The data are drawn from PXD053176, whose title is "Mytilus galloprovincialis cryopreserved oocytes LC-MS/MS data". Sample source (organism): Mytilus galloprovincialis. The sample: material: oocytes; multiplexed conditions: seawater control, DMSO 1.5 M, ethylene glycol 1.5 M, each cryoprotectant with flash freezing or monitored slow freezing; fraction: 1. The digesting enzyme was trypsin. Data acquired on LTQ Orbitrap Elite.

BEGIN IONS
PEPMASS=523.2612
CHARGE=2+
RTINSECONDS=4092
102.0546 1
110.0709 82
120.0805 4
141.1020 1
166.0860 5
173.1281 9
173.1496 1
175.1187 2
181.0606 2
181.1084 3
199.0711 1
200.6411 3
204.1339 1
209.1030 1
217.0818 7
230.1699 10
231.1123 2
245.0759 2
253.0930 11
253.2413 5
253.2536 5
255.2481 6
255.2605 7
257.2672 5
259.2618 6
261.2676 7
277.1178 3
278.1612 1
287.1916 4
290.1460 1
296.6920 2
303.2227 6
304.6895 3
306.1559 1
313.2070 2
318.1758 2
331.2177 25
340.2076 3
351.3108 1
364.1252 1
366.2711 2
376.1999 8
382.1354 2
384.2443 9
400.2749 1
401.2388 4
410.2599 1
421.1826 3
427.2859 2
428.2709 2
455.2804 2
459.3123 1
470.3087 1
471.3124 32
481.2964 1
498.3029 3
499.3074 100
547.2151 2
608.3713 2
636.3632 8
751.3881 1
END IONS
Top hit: [TMT6plex]-TPAHDEF
How sure: good
Modified residues: a TMT 6/10/11-plex tag on the N-terminus | Formula: C44[13C]4H69N10[15N]O15 | Monoisotopic mass: 1044.5079 Da | Precursor error: -0.1 ppm | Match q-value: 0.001 | Protein: MIR domain-containing protein (MGAL_10B055906, A0A8B6BQR5) | Residues: 214-220 | Observed mass: 1044.508 Da
Marked peaks:
499.3074 b3
110.0709 imm H
471.3124 a3
331.2177 b1
253.0930 internal HD
230.1699 whole tag
376.1999 b5²⁺
636.3632 b4
217.0818 internal DE-CO
303.2227 a1
166.0860 y1
120.0805 imm F
181.1084 internal AH-CO
277.1178 y2-H2O
421.1826 internal PAHD
608.3713 a4
245.0759 internal DE
547.2151 y4
428.2709 b2
382.1354 internal HDE
410.2599 b2-H2O
400.2749 a2
364.1252 internal HDE-H2O
102.0546 imm E
306.1559 internal PAH
209.1030 internal AH
481.2964 b3-H2O
751.3881 b5